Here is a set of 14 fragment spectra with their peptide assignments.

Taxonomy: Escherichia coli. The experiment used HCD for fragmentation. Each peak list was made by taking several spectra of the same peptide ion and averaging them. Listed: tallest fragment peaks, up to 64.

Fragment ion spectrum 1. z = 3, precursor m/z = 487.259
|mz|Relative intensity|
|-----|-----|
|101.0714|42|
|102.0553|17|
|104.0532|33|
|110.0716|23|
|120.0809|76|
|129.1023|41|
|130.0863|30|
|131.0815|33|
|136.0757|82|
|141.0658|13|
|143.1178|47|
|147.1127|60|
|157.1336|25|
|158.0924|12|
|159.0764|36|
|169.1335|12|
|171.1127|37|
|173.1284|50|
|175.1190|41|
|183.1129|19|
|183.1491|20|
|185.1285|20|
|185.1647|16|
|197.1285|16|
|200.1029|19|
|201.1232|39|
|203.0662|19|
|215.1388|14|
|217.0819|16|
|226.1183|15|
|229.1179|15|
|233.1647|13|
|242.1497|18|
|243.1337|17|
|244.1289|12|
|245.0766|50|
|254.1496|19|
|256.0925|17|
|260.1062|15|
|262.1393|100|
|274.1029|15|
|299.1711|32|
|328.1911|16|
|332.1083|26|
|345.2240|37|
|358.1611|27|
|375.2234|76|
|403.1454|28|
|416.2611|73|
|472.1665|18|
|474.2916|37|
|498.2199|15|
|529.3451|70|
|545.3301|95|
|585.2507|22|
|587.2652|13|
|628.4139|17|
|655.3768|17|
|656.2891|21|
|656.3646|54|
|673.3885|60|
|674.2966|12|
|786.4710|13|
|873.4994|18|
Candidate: ASDELASIQAVIDK 99%
Modifications: none
Chemical formula: C62H106N16O24
Explained intensity: 48%
Residues whose order the peaks leave open: A1-S2, L5-A6
Ion assignments:
- 147.1127: y1+
- 262.1393: y2+
- 375.2234: y3+
- 474.2916: y4+
- 545.3301: y5+
- 673.3885: y6+
- 786.4710: y7+
- 873.4994: y8+
- 159.0764: b2+
- 274.1029: b3+
- 403.1454: b4+
- 587.2652: b6+
- 674.2966: b7+
- 129.1023: y1-H2O+
- 130.0863: y1-NH3+
- 244.1289: y2-H2O+
- 655.3768: y6-H2O+
- 656.3646: y6-NH3+
- 328.1911: y6-H2O++
- 141.0658: b2-H2O+
- 256.0925: b3-H2O+
- 498.2199: b5-H2O+
- 656.2891: b7-H2O+
- 131.0815: a2+
- 299.1711: QAV internal
- 332.1083: SDE internal
- 358.1611: DEL internal
- 101.0714: Imm-Q
- 102.0553: Imm-E

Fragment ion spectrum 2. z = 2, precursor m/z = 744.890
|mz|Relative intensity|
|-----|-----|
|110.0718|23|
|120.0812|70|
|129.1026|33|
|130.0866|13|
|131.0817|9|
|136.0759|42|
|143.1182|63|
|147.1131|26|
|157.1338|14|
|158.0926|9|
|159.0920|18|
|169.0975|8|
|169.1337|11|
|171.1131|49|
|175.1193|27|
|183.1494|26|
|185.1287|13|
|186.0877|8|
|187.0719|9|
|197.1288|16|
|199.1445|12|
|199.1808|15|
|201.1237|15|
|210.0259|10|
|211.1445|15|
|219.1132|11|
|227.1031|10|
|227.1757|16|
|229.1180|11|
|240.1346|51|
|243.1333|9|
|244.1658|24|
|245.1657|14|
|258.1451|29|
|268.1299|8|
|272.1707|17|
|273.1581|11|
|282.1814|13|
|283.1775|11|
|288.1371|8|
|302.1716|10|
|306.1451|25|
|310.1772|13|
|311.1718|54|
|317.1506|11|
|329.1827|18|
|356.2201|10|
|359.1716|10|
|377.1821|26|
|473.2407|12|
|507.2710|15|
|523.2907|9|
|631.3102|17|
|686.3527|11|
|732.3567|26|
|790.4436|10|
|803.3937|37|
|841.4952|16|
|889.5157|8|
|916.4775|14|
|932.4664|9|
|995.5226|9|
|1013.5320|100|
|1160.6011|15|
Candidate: AVSAFPIATGTYYK 99%
Modifications: none
Chemical formula: C71H105N15O20
Explained intensity: 65%
Residues whose order the peaks leave open: A1-V2, G10-T11
Ion assignments:
- 147.1131: y1+
- 310.1772: y2+
- 473.2407: y3+
- 631.3102: y5+
- 732.3567: y6+
- 803.3937: y7+
- 916.4775: y8+
- 1013.5320: y9+
- 507.2710: y9++
- 1160.6011: y10+
- 171.1131: b2+
- 258.1451: b3+
- 329.1827: b4+
- 129.1026: y1-H2O+
- 130.0866: y1-NH3+
- 995.5226: y9-H2O+
- 240.1346: b3-H2O+
- 311.1718: b4-H2O+
- 143.1182: a2+
- 157.1338: IA-CO internal
- 183.1494: PI-CO internal
- 185.1287: IA internal
- 211.1445: PI internal
- 219.1132: AF internal
- 282.1814: PIA internal
- 288.1371: SAF-H2O internal
- 306.1451: SAF internal
- 120.0812: Imm-F
- 136.0759: Imm-Y

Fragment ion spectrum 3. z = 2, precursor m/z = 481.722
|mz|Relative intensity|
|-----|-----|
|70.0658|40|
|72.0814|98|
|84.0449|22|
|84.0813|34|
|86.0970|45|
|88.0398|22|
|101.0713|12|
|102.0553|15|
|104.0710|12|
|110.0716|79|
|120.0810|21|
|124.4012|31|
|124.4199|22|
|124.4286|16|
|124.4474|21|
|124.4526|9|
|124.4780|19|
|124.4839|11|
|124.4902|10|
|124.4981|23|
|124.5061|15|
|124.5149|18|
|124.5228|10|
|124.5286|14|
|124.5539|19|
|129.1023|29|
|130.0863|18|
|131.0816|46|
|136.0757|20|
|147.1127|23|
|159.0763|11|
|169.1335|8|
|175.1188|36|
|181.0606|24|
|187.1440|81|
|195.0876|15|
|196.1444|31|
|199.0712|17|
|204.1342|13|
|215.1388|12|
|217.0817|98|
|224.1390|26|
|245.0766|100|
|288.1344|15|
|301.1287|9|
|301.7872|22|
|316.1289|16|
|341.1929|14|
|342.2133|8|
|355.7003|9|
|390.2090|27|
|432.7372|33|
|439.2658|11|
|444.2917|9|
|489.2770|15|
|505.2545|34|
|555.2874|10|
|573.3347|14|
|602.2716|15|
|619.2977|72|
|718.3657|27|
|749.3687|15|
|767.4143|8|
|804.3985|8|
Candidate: DEVNGC(+57.02)IR 99%
Modifications: carbamidomethylation on C6
Chemical formula: C37H63N13O15S
Explained intensity: 36%
Residues whose order the peaks leave open: D1-E2, G5-I7
Ion assignments:
- 175.1188: y1+
- 505.2545: y4+
- 619.2977: y5+
- 718.3657: y6+
- 245.0766: b2+
- 602.2716: y5-NH3+
- 88.0398: a1+
- 217.0817: a2+
- 72.0814: Imm-V
- 84.0449: Imm-E-H2O
- 86.0970: Imm-L/I
- 102.0553: Imm-E

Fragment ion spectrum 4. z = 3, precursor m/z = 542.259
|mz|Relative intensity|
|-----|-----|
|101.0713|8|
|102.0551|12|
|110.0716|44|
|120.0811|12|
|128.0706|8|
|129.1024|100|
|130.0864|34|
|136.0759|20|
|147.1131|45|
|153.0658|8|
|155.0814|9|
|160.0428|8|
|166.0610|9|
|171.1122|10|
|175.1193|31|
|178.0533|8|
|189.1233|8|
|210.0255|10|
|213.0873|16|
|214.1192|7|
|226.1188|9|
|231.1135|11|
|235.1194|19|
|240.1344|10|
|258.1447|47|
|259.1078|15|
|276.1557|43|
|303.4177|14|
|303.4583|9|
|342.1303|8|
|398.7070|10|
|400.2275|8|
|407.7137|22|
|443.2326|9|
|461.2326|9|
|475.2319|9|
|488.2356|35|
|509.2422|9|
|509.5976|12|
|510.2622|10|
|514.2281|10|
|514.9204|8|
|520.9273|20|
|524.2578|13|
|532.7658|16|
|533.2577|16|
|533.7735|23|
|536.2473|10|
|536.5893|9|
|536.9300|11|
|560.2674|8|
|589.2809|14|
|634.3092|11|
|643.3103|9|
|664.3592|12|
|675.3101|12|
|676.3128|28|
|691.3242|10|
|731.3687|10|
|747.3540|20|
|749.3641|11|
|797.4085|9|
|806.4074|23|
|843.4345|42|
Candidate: DKRPFSM(+15.99)ASTPDEK 99%
Modifications: oxidation on M7
Chemical formula: C68H109N19O25S
Explained intensity: 47%
Residues whose order the peaks leave open: D1-K2, P4-M7, P11-D12
Ion assignments:
- 147.1131: y1+
- 276.1557: y2+
- 488.2356: y4+
- 589.2809: y5+
- 676.3128: y6+
- 747.3540: y7+
- 691.3242: y12++
- 400.2275: b3+
- 475.2319: b8++
- 675.3101: b12++
- 129.1024: y1-H2O+
- 130.0864: y1-NH3+
- 258.1447: y2-H2O+
- 226.1188: b2-H2O+
- 560.2674: b10-H2O++
- 520.9273: parent-CH4SO+++
- 536.2473: parent-H2O+++
- 536.5893: parent-NH3+++
- 342.1303: PDE internal
- 102.0551: Imm-E
- 120.0811: Imm-F
- 536.9300: parent-NH3+++ M+1

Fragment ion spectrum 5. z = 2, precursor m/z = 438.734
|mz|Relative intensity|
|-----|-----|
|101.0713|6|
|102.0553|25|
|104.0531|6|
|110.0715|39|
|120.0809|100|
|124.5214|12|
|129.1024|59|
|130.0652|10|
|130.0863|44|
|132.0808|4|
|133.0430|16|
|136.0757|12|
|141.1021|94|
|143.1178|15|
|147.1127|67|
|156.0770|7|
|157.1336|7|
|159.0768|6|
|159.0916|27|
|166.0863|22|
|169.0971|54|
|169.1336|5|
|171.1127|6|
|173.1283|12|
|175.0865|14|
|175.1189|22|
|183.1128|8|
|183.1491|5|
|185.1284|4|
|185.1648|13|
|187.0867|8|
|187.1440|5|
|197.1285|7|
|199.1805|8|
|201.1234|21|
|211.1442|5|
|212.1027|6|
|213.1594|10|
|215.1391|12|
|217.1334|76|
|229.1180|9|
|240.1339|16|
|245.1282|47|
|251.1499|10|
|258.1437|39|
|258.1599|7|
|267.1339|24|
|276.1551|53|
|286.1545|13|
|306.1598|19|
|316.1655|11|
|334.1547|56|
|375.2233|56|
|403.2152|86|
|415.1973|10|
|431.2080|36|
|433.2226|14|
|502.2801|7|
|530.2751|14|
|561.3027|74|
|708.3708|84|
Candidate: APFWVEK 99%
Modifications: none
Chemical formula: C44H61N9O10
Explained intensity: 76%
Residues whose order the peaks leave open: none
Ion assignments:
- 147.1127: y1+
- 276.1551: y2+
- 375.2233: y3+
- 561.3027: y4+
- 708.3708: y5+
- 403.2152: y6++
- 169.0971: b2+
- 316.1655: b3+
- 129.1024: y1-H2O+
- 130.0863: y1-NH3+
- 258.1437: y2-H2O+
- 141.1021: a2+
- 201.1234: VE-CO internal
- 217.1334: PF-CO internal
- 229.1180: VE internal
- 245.1282: PF internal
- 258.1599: WV-CO internal
- 286.1545: WV internal
- 306.1598: FW-CO internal
- 334.1547: FW internal
- 415.1973: WVE internal
- 431.2080: PFW internal
- 433.2226: FWV internal
- 530.2751: PFWV internal
- 102.0553: Imm-E
- 120.0809: Imm-F
- 159.0916: Imm-W

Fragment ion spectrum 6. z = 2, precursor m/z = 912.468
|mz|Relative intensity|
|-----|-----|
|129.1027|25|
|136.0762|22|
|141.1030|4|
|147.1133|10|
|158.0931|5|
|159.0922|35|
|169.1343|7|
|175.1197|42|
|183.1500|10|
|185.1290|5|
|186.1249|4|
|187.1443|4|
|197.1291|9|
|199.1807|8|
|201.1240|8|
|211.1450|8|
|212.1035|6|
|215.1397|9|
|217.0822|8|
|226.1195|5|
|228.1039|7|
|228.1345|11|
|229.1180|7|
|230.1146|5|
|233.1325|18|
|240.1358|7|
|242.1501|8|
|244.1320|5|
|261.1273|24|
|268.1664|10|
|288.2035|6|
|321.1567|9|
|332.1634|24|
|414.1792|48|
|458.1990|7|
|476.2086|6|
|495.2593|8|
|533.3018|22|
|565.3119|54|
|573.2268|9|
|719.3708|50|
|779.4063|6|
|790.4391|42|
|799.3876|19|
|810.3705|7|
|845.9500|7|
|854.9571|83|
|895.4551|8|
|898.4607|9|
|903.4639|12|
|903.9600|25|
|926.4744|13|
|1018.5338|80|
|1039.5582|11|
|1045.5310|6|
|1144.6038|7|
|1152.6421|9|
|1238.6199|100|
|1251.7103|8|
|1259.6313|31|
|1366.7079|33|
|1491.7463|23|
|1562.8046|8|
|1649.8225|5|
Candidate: DEGRDVLLFVDNIYR 99%
Modifications: none
Chemical formula: C81H126N22O26
Explained intensity: 39%
Residues whose order the peaks leave open: G3-R4, N12-Y14
Ion assignments:
- 175.1197: y1+
- 565.3119: y4+
- 779.4063: y6+
- 926.4744: y7+
- 1039.5582: y8+
- 1152.6421: y9+
- 1251.7103: y10+
- 790.4391: y13++
- 854.9571: y14++
- 458.1990: b4+
- 573.2268: b5+
- 898.4607: b8+
- 1045.5310: b9+
- 1144.6038: b10+
- 1259.6313: b11+
- 1649.8225: b14+
- 158.0931: y1-NH3+
- 321.1567: y2-NH3+
- 845.9500: y14-H2O++
- 217.0822: a2+
- 903.4639: parent-H2O++
- 903.9600: parent-NH3++
- 228.1345: NI internal
- 476.2086: FVDN internal
- 136.0762: Imm-Y

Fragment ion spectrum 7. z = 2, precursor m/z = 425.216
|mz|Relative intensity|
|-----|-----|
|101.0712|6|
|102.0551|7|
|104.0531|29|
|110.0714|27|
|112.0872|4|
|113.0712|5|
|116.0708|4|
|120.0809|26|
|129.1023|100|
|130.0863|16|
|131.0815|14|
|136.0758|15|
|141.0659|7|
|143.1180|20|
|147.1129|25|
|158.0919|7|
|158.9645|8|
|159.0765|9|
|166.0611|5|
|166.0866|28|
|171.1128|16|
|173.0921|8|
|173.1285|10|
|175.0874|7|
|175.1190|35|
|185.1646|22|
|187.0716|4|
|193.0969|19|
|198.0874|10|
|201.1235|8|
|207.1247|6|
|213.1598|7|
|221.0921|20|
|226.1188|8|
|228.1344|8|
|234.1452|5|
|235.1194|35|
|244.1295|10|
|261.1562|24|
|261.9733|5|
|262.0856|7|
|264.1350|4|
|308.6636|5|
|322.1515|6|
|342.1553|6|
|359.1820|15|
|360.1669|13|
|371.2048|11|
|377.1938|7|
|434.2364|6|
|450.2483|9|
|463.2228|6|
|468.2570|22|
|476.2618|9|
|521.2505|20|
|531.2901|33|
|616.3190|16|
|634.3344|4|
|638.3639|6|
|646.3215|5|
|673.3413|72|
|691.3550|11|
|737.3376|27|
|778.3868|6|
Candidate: ASGINMTR 99%
Modifications: none
Chemical formula: C33H60N12O12S
Explained intensity: 26%
Residues whose order the peaks leave open: N5-T7
Ion assignments:
- 175.1190: y1+
- 521.2505: y4+
- 634.3344: y5+
- 691.3550: y6+
- 778.3868: y7+
- 159.0765: b2+
- 158.0919: y1-NH3+
- 616.3190: y5-H2O+
- 308.6636: y5-H2O++
- 673.3413: y6-H2O+
- 141.0659: b2-H2O+
- 198.0874: b3-H2O+
- 131.0815: a2+
- 104.0531: Imm-M
- 112.0872: Imm-R-NH3

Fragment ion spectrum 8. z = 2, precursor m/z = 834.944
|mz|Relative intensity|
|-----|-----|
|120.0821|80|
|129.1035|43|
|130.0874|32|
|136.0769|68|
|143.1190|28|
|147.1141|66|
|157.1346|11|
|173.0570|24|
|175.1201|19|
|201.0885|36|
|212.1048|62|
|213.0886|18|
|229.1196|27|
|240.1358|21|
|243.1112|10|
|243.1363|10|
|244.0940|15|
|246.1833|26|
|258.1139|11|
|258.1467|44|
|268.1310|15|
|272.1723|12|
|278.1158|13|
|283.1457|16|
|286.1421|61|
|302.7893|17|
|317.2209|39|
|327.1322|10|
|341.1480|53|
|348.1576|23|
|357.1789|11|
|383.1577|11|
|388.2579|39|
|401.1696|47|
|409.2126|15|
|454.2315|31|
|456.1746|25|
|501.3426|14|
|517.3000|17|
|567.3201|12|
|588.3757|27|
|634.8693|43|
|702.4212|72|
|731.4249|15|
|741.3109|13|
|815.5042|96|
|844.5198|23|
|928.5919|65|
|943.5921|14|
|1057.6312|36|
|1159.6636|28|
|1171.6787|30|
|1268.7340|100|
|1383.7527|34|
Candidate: DGIDPNELLNSLAAVK 99%
Modifications: none
Chemical formula: C72H121N19O26
Explained intensity: 72%
Residues whose order the peaks leave open: D1-G2
Ion assignments:
- 147.1141: y1+
- 246.1833: y2+
- 317.2209: y3+
- 388.2579: y4+
- 501.3426: y5+
- 588.3757: y6+
- 702.4212: y7+
- 815.5042: y8+
- 928.5919: y9+
- 1057.6312: y10+
- 1171.6787: y11+
- 1268.7340: y12+
- 634.8693: y12++
- 1383.7527: y13+
- 173.0570: b2+
- 286.1421: b3+
- 401.1696: b4+
- 741.3109: b7+
- 129.1035: y1-H2O+
- 130.0874: y1-NH3+
- 268.1310: b3-H2O+
- 383.1577: b4-H2O+
- 258.1467: a3+
- 212.1048: PN internal
- 213.0886: DP internal
- 229.1196: ID internal
- 243.1363: EL internal
- 244.0940: NE internal
- 327.1322: DPN internal
- 341.1480: PNE internal
- 357.1789: NEL internal
- 454.2315: PNEL internal
- 456.1746: DPNE internal
- 567.3201: PNELL internal

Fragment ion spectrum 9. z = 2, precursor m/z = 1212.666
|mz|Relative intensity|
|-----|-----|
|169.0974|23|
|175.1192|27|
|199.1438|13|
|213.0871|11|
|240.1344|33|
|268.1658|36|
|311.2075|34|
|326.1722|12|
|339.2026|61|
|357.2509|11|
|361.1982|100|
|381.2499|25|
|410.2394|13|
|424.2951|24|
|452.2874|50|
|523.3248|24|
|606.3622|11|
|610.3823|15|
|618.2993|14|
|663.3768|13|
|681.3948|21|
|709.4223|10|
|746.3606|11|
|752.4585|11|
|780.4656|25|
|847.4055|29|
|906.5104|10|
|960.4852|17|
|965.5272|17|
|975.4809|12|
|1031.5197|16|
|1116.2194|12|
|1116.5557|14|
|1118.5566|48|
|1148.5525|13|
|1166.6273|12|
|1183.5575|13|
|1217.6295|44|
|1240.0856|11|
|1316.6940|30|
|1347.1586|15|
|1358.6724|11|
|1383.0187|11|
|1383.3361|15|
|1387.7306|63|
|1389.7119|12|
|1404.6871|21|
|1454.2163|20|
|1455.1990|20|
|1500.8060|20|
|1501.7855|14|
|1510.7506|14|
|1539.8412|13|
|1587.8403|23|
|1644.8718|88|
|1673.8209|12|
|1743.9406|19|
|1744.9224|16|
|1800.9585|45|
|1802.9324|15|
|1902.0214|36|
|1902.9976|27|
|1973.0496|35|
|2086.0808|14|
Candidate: APAVIATGVGSIAVVSAITQAADWR 99%
Modifications: none
Chemical formula: C108H178N30O33
Explained intensity: 76%
Residues whose order the peaks leave open: A1-P2, A21-D23
Ion assignments:
- 175.1192: y1+
- 361.1982: y2+
- 618.2993: y5+
- 746.3606: y6+
- 847.4055: y7+
- 960.4852: y8+
- 1031.5197: y9+
- 1118.5566: y10+
- 1217.6295: y11+
- 1316.6940: y12+
- 1387.7306: y13+
- 1500.8060: y14+
- 1587.8403: y15+
- 1644.8718: y16+
- 1743.9406: y17+
- 1800.9585: y18+
- 1902.0214: y19+
- 1973.0496: y20+
- 169.0974: b2+
- 240.1344: b3+
- 339.2026: b4+
- 452.2874: b5+
- 523.3248: b6+
- 681.3948: b8+
- 780.4656: b9+
- 606.3622: b7-H2O+
- 663.3768: b8-H2O+
- 906.5104: b11-H2O+
- 311.2075: a4+
- 424.2951: a5+
- 752.4585: a9+
- 199.1438: VV internal
- 268.1658: PAV internal
- 381.2499: PAVI internal
- 1501.7855: y14+ M+1
- 1744.9224: y17+ M+1
- 1902.9976: y19+ M+1

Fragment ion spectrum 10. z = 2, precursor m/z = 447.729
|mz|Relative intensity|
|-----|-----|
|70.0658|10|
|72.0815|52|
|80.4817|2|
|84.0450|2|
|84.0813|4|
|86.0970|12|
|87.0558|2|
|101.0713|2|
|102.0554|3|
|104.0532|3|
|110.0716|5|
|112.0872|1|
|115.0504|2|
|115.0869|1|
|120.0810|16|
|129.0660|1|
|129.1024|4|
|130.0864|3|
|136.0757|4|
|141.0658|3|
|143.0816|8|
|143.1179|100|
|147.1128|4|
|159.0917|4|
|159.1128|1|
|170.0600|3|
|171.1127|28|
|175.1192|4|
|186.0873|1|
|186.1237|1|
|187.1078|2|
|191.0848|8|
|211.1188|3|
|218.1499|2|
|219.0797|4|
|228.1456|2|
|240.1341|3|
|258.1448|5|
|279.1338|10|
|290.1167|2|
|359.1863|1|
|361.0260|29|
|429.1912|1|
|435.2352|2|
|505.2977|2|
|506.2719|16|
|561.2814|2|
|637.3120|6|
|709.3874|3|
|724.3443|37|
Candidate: AVSMARPY 99%
Modifications: none
Chemical formula: C39H63N11O11S
Explained intensity: 70%
Residues whose order the peaks leave open: A1-V2, P7-Y8
Ion assignments:
- 279.1338: y2+
- 435.2352: y3+
- 506.2719: y4+
- 637.3120: y5+
- 724.3443: y6+
- 171.1127: b2+
- 258.1448: b3+
- 240.1341: b3-H2O+
- 143.1179: a2+
- 159.1128: VS-CO internal
- 187.1078: VS internal
- 191.0848: SM-CO internal
- 219.0797: SM internal
- 228.1456: AR internal
- 290.1167: SMA internal
- 359.1863: MAR internal
- 70.0658: Imm-P
- 72.0815: Imm-V
- 104.0532: Imm-M
- 112.0872: Imm-R-NH3
- 136.0757: Imm-Y

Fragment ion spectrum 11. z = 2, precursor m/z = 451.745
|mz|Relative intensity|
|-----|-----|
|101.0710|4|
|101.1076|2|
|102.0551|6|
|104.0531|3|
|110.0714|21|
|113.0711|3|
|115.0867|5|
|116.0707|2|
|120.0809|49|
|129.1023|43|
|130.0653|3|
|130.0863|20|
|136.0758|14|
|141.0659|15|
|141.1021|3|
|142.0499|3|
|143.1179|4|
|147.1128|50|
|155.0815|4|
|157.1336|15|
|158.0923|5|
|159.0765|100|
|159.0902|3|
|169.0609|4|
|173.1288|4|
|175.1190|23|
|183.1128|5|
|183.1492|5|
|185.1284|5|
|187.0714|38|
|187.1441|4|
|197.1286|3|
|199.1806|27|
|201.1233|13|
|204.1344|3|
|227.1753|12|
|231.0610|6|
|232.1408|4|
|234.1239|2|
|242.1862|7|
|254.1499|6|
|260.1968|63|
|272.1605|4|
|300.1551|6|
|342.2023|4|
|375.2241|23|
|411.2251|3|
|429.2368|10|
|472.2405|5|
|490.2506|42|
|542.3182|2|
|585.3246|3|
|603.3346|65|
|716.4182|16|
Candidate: DAIIDDLK 99%
Modifications: none
Chemical formula: C39H67N9O15
Explained intensity: 70%
Residues whose order the peaks leave open: D1-A2
Ion assignments:
- 147.1128: y1+
- 260.1968: y2+
- 375.2241: y3+
- 490.2506: y4+
- 603.3346: y5+
- 716.4182: y6+
- 187.0714: b2+
- 300.1551: b3+
- 129.1023: y1-H2O+
- 130.0863: y1-NH3+
- 242.1862: y2-H2O+
- 472.2405: y4-H2O+
- 585.3246: y5-H2O+
- 169.0609: b2-H2O+
- 159.0765: a2+
- 272.1605: a3+
- 157.1336: AI-CO internal
- 185.1284: AI internal
- 199.1806: II-CO internal
- 227.1753: II internal
- 231.0610: DD internal
- 342.2023: IID internal
- 101.1076: Imm-K

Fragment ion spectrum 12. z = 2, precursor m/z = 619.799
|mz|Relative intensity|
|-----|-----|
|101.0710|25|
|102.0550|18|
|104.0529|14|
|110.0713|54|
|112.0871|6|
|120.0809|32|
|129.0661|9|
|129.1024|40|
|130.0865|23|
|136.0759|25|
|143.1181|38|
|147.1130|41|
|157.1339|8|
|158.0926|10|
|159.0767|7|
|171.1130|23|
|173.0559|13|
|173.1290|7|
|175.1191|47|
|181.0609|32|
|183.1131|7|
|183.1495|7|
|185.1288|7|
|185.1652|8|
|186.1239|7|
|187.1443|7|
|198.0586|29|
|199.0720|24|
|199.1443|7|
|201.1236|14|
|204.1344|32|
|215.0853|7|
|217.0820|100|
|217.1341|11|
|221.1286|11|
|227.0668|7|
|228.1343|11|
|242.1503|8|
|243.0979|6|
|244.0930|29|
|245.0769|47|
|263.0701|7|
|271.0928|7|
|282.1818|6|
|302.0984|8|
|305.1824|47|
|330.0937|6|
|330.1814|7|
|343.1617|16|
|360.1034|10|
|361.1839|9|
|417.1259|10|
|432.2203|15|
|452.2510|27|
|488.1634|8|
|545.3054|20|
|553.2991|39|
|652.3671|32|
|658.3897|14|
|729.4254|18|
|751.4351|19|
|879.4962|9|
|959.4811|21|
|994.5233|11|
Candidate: DEDGAVVTFTGK 99%
Modifications: none
Chemical formula: C53H83N13O21
Explained intensity: 63%
Residues whose order the peaks leave open: D1-E2
Ion assignments:
- 147.1130: y1+
- 204.1344: y2+
- 305.1824: y3+
- 452.2510: y4+
- 553.2991: y5+
- 652.3671: y6+
- 751.4351: y7+
- 879.4962: y9+
- 994.5233: y10+
- 245.0769: b2+
- 360.1034: b3+
- 417.1259: b4+
- 488.1634: b5+
- 129.1024: y1-H2O+
- 130.0865: y1-NH3+
- 186.1239: y2-H2O+
- 227.0668: b2-H2O+
- 217.0820: a2+
- 101.0710: GA-CO internal
- 129.0661: GA internal
- 143.1181: AV-CO internal
- 159.0767: TG internal
- 171.1130: AV internal
- 173.0559: DG internal
- 173.1290: VT-CO internal
- 183.1131: VT-H2O internal
- 199.1443: VV internal
- 201.1236: VT internal
- 228.1343: GAV internal
- 244.0930: DGA internal
- 302.0984: EDG internal
- 343.1617: DGAV internal
- 102.0550: Imm-E
- 120.0809: Imm-F

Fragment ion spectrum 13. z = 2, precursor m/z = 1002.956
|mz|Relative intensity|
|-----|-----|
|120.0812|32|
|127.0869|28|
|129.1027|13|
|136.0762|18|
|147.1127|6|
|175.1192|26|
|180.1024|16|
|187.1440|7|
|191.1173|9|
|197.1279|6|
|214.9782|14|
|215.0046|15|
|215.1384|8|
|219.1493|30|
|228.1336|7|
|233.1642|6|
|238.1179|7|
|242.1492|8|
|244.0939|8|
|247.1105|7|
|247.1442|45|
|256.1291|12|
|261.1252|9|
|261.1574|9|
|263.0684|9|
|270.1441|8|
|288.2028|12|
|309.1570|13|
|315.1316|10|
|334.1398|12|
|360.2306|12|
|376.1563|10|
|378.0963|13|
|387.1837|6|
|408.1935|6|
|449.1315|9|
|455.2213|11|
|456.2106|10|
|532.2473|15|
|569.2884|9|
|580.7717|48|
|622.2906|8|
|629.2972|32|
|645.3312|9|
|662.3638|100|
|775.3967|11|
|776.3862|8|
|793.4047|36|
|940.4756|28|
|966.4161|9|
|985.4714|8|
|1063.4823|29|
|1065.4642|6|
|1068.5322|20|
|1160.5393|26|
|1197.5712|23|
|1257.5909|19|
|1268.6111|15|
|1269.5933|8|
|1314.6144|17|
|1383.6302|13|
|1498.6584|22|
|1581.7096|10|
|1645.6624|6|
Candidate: DLANNYGPPPGSAEENFGR 90%
Modifications: none
Chemical formula: C86H125N25O31
Explained intensity: 28%
Residues whose order the peaks leave open: D1-Y6, G11-E14, E15-G18
Ion assignments:
- 175.1192: y1+
- 622.2906: y5+
- 966.4161: y9+
- 1063.4823: y10+
- 532.2473: y10++
- 1160.5393: y11+
- 580.7717: y11++
- 1257.5909: y12+
- 629.2972: y12++
- 1314.6144: y13+
- 1383.6302: b14+
- 120.0812: Imm-F
- 136.0762: Imm-Y
Likely also present: VFIM(+15.99)DDAEQFMPNYLR (2+), giving b2+ 247.1442, y2+ 288.2028, b3+ 360.2306, y5+ 662.3638, y6+ 793.4047, y7+ 940.4756, b9+ 1065.4642, y8+ 1068.5322, y9+ 1197.5712, y10+ 1268.6111, y12+ 1498.6584

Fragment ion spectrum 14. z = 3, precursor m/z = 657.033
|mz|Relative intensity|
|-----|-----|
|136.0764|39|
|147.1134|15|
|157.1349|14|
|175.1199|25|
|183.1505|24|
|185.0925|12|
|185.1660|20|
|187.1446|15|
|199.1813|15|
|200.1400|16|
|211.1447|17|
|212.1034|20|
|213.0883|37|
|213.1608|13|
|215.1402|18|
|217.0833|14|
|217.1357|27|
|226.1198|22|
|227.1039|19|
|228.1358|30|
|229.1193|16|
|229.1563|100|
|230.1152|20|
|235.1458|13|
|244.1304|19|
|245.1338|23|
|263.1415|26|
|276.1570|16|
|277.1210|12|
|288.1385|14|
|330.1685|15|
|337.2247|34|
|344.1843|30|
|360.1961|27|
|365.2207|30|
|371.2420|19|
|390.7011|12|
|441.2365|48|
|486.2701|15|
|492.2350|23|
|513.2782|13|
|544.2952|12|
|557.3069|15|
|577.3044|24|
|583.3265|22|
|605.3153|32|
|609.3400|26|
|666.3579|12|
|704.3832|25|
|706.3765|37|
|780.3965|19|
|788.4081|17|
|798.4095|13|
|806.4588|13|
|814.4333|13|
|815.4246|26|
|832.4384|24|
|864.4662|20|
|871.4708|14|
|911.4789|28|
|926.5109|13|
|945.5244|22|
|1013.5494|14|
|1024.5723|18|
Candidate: DEKPQLSLLLQVLTDEK 99%
Modifications: none
Chemical formula: C87H149N21O30
Explained intensity: 26%
Residues whose order the peaks leave open: D1-S7, T14-D15
Ion assignments:
- 147.1134: y1+
- 276.1570: y2+
- 492.2350: y4+
- 605.3153: y5+
- 704.3832: y6+
- 832.4384: y7+
- 945.5244: y8+
- 798.4095: b7+
- 911.4789: b8+
- 1024.5723: b9+
- 344.1843: y6-NH3++
- 814.4333: y7-H2O+
- 815.4246: y7-NH3+
- 227.1039: b4-NH3++
- 780.3965: b7-H2O+
- 390.7011: b7-H2O++
- 217.0833: a2+
- 330.1685: LTD internal